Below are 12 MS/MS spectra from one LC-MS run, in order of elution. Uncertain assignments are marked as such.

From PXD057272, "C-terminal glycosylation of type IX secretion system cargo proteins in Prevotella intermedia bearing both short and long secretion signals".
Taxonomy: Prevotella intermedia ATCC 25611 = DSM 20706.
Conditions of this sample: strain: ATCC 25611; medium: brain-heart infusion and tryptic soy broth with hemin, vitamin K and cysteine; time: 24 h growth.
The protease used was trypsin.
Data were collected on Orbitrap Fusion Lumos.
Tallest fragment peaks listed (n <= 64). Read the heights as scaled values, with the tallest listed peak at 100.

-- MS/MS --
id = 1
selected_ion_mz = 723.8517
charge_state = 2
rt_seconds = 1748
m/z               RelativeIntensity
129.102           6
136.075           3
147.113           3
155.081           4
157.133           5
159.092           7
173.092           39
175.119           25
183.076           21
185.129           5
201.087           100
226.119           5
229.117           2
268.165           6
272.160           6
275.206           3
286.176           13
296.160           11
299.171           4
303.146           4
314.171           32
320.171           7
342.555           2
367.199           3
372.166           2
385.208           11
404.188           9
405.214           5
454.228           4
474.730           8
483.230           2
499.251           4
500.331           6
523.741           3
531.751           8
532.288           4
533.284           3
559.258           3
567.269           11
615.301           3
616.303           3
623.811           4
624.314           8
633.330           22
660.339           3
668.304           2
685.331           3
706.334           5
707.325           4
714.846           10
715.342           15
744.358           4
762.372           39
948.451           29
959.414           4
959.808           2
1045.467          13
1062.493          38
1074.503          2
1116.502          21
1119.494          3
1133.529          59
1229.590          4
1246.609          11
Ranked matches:
1. [+42.0106]-SAIANWETKNDR [0.75]
Peaks accounted for:
157.133	internal AI-CO
159.092	immonium W
173.092	a(2)
175.119	y(1)
183.076	b(2)-H2O
185.129	internal AI
201.087	b(2)
286.176	a(3)
296.160	b(3)-H2O
299.171	internal IAN
314.171	b(3)
367.199	b(4)-H2O
372.166	internal ANW
385.208	b(4)
404.188	y(3)
474.730	y(7)^2
499.251	b(5)
531.751	y(8)^2
532.288	y(4)
567.269	y(9)^2
615.301	y(10)-NH3^2
616.303	y(5)-NH3
623.811	y(10)^2
633.330	y(5)
668.304	b(6)-NH3
685.331	b(6)
714.846	precursor-H2O^2
715.342	precursor-NH3^2
744.358	y(6)-H2O
762.372	y(6)
948.451	y(7)
1045.467	y(8)-NH3
1062.493	y(8)
1116.502	y(9)-NH3
1133.529	y(9)
1229.590	y(10)-NH3
1246.609	y(10)

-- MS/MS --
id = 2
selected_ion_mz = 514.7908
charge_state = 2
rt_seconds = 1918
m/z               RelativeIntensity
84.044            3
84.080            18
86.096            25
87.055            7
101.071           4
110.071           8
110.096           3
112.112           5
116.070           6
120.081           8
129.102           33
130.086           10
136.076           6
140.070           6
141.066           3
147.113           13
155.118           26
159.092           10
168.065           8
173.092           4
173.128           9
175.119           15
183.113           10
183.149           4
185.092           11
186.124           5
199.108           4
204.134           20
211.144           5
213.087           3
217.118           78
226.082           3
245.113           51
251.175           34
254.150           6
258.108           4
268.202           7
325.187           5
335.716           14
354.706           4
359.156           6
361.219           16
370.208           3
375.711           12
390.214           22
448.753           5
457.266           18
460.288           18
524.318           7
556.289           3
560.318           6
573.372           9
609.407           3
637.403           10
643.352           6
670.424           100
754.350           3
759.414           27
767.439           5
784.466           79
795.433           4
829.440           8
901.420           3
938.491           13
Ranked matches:
1. TE[+14.0157]NPLVSVR [0.85]
Formula: C44H77N13O15 | Calculated mass: 1027.5662 Da | Intensity explained: 50%
Peaks accounted for:
86.096	immonium L/I
87.055	immonium N
175.119	y(1)
183.149	internal PL-CO
211.144	internal PL
217.118	a(2)
245.113	b(2)
258.108	internal E[+14.0157]N
325.187	internal NPL
335.716	y(6)^2
359.156	b(3)
361.219	y(3)
460.288	y(4)
573.372	y(5)
670.424	y(6)
767.439	y(7)-NH3
784.466	y(7)

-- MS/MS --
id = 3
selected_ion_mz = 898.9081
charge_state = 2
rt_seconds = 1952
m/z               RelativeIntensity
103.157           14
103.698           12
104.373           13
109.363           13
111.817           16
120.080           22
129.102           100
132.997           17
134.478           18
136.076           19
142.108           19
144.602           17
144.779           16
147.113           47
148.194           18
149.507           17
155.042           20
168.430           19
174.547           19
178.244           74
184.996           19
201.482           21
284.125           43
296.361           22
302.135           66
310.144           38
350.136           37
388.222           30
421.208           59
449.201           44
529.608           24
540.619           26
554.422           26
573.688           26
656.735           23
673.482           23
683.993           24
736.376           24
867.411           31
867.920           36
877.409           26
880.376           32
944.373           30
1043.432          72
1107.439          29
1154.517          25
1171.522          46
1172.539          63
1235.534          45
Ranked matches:
1. VSDFIKYDM[+15.9949]VDGTM[+31.9898]K [0.85]
Formula: C77H121N17O28S2 | Calculated mass: 1795.8008 Da | Intensity explained: 45%
Peaks accounted for:
120.080	immonium F
129.102	y(1)-H2O
136.076	immonium Y
147.113	y(1)
284.125	b(3)-H2O
302.135	b(3)
310.144	y(2)
350.136	internal SDF
421.208	a(4)
449.201	b(4)
880.376	y(8)-CH4SO
944.373	y(8)
1043.432	y(9)-CH4SO
1107.439	y(9)
1235.534	y(10)

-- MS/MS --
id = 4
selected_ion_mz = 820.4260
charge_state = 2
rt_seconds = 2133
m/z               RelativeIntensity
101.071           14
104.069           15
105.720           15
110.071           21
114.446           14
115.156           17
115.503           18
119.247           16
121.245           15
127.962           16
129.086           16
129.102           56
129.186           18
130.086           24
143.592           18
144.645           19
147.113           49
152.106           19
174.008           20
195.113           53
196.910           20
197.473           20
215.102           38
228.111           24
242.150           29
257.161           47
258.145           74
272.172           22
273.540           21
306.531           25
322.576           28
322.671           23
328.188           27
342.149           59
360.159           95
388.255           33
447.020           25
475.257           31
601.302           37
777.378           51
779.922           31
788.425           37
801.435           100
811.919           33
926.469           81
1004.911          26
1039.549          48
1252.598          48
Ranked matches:
1. [+42.0106]-IGM[+15.9949]LQLHNTADIQK [0.40]
Peaks accounted for:
101.071	immonium Q
110.071	immonium H
129.102	y(1)-H2O
130.086	y(1)-NH3
147.113	y(1)
195.113	b(2)-H2O
242.150	internal LQ
257.161	y(2)-H2O
258.145	y(2)-NH3
342.149	b(3)-H2O
360.159	b(3)
388.255	y(3)
601.302	b(5)
788.425	precursor-CH4SO^2
811.919	precursor-NH3^2
926.469	y(8)
1039.549	y(9)
1252.598	b(11)

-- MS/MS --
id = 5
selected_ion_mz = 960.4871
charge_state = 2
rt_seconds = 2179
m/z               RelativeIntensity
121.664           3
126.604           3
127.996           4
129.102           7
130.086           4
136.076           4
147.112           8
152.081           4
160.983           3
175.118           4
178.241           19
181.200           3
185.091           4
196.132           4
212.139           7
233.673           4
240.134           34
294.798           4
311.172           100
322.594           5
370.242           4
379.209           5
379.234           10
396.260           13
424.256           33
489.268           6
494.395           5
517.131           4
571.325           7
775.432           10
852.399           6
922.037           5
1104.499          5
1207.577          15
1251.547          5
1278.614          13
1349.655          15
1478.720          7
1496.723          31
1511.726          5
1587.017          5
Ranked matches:
1. [+26.0157]-VNAIFAATSEDGTKNEVK [0.85]
Calculated mass: 1918.9636 Da | Intensity explained: 71% | Species: Prevotella intermedia
Peaks accounted for:
129.102	y(1)-H2O
130.086	y(1)-NH3
147.112	y(1)
212.139	a(2)
240.134	b(2)
311.172	b(3)
396.260	a(4)
424.256	b(4)
489.268	y(4)
571.325	b(5)
775.432	y(7)
1207.577	y(11)
1278.614	y(12)
1349.655	y(13)
1478.720	y(14)-H2O
1496.723	y(14)

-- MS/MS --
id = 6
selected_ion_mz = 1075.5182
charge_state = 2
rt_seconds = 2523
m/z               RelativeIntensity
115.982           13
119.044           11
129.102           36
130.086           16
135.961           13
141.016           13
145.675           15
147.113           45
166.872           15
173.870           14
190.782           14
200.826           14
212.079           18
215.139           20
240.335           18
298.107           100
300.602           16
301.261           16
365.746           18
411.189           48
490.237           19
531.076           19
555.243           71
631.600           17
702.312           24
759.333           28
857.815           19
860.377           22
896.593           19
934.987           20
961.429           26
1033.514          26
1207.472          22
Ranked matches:
1. IESSDKPIYGVTTGFGSLC[+47.9847]K [0.40]
Peaks accounted for:
129.102	y(1)-H2O
130.086	y(1)-NH3
147.113	y(1)
215.139	a(2)
298.107	y(2)
411.189	y(3)
555.243	y(5)
702.312	y(6)
759.333	y(7)
860.377	y(8)
961.429	y(9)
1033.514	b(9)

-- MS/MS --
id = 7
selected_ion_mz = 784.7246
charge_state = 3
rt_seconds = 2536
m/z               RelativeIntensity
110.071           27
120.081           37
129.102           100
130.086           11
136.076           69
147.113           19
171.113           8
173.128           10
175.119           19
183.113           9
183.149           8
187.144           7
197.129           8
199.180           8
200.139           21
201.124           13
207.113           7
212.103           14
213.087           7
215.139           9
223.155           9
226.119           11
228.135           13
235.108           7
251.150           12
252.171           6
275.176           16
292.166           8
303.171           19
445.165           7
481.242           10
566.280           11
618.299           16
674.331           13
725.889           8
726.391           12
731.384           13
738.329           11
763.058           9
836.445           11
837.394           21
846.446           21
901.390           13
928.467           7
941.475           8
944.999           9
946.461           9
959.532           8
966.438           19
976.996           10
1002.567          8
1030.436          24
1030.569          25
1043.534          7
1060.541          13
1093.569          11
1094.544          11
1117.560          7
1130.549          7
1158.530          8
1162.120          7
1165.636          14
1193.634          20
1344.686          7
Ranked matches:
1. LSGDRFAVIAYKEYGDM[+15.9949]MLR selected as M+1 [0.50]
2. LSGDRFAVIAYKEYGDMM[+15.9949]LR selected as M+1 [0.45]
Peaks accounted for (top candidate):
120.081	immonium F
136.076	immonium Y
173.128	a(2)
175.119	y(1)
183.113	b(2)-H2O
201.124	b(2)
566.280	y(4)
674.331	y(6)-CH4SO
725.889	b(13)^2
726.391	b(13)^2 M+1
738.329	y(6)
763.058	precursor-CH4SO^3
837.394	y(7)-CH4SO
846.446	b(8)
901.390	y(7)
959.532	b(9)
966.438	y(8)-CH4SO
1030.436	y(8)
1030.569	b(10)
1158.530	y(9)
1165.636	a(11)
1193.634	b(11)

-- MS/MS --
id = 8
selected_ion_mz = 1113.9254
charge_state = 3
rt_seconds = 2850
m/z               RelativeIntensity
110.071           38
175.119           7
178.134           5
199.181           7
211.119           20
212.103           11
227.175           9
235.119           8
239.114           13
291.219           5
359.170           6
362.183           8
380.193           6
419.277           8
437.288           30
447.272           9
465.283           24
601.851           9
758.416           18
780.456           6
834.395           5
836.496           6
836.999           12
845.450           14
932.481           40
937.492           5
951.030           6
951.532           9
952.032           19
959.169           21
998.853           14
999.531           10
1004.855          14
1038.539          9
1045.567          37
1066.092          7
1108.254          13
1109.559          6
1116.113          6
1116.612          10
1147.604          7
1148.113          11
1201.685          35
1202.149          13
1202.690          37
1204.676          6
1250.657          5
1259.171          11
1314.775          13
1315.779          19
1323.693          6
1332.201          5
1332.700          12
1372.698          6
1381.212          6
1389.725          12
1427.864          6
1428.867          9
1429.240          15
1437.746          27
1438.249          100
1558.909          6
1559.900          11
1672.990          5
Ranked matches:
1. IITHPNFNGNTLDND[+14.0157]IM[+15.9949]LIKLSSPATLNSR [0.35]
2. IITHPNFNGNTLDNDIM[+15.9949]LIK[+14.0157]LSSPATLNSR [0.05]
Peaks accounted for (top candidate):
110.071	immonium H
175.119	y(1)
199.181	a(2)
211.119	internal TH-CO
212.103	internal PN
227.175	b(2)
235.119	internal HP
239.114	internal TH
359.170	y(3)-NH3
437.288	a(4)
447.272	b(4)-H2O
465.283	b(4)
758.416	y(7)
845.450	y(8)
932.481	y(9)
937.492	b(8)
952.032	y(17)^2
1004.855	y(27)^3
1038.539	y(28)^3
1045.567	y(10)
1066.092	y(19)^2
1108.254	precursor-NH3^3
1116.612	y(20)^2
1148.113	b(20)^2
1202.149	y(22)^2
1250.657	y(23)-NH3^2
1259.171	y(23)^2
1323.693	y(24)-H2O^2
1332.700	y(24)^2
1381.212	y(25)-NH3^2
1389.725	y(25)^2
1429.240	y(26)-H2O^2
1437.746	b(13)
1438.249	y(26)^2

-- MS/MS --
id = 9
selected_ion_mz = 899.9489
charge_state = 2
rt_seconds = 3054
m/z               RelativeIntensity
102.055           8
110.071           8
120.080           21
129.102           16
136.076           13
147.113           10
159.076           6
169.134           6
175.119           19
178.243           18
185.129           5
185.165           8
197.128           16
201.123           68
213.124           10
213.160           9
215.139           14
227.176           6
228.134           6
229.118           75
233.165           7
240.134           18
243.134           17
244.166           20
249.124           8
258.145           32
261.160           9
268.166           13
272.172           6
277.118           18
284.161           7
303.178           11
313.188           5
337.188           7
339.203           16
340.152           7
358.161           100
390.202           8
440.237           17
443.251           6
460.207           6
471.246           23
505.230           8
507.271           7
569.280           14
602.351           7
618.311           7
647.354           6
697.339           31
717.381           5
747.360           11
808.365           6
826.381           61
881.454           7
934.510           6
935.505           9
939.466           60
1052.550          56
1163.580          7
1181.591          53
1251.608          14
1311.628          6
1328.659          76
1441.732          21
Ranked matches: none found

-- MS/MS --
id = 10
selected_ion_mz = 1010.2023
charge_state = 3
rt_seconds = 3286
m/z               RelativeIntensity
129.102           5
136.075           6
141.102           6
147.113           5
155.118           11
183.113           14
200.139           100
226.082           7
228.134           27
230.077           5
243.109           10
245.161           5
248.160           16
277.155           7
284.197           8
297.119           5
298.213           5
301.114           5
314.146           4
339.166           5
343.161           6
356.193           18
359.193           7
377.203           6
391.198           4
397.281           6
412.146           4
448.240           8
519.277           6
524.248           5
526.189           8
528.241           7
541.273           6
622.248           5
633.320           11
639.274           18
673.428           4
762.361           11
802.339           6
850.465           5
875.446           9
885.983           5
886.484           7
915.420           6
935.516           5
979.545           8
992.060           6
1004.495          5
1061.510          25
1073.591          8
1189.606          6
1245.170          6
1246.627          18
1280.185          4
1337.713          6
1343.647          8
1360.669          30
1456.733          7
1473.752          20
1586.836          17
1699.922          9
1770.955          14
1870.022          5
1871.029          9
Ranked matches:
1. NIQNADNLYLVALLINSKGEIENAAEAK [0.75]
Peaks accounted for:
129.102	y(1)-H2O
136.075	immonium Y
147.113	y(1)
200.139	a(2)
228.134	b(2)
230.077	internal DN
243.109	internal QN
277.155	internal LY
284.197	internal LVA
298.213	internal ALL
301.114	internal NAD
314.146	internal QNA
339.166	b(3)-NH3
343.161	internal DNL
356.193	b(3)
391.198	internal NLY
397.281	internal LVAL
524.248	b(5)-NH3
541.273	b(5)
639.274	b(6)-NH3
850.465	y(16)^2
885.983	y(17)^2
886.484	y(17)^2 M+1
935.516	y(18)^2
992.060	y(19)^2
1073.591	y(20)^2
1246.627	y(12)
1280.185	y(24)^2
1343.647	y(13)-NH3
1360.669	y(13)
1456.733	y(14)-NH3
1473.752	y(14)
1586.836	y(15)
1699.922	y(16)
1770.955	y(17)
1870.022	b(17)
1871.029	b(17) M+1

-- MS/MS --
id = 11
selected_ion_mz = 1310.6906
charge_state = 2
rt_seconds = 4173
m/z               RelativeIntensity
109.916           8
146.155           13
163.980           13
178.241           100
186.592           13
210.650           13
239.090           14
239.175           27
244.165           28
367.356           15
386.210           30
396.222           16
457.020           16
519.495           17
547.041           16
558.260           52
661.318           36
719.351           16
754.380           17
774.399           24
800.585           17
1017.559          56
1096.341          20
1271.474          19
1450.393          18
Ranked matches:
1. [+26.0157]-IVM[+15.9949]DGLTYDDVLLIPAYSEILPK [0.40]
Peaks accounted for:
239.175	b(2)
244.165	y(2)
386.210	b(3)
558.260	b(5)
661.318	internal PAYSEI
754.380	b(7)-H2O
1017.559	y(9)

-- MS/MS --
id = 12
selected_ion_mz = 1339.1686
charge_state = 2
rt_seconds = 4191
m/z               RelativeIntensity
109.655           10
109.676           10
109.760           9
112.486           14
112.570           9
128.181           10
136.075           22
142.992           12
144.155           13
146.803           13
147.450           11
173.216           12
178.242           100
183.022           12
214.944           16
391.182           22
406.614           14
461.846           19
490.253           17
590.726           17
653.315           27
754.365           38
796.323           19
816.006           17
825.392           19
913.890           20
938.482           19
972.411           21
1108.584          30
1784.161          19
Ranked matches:
1. IESYGTVDELNSFIGLLATYVDEK selected as M+1 [0.90]
Formula: C121H186N26O42 | Calculated mass: 2675.3218 Da | Intensity explained: 33%
Peaks accounted for:
136.075	immonium Y
391.182	y(3)
490.253	y(4)
653.315	y(5)
754.365	y(6)
825.392	y(7)
938.482	y(8)
1108.584	y(10)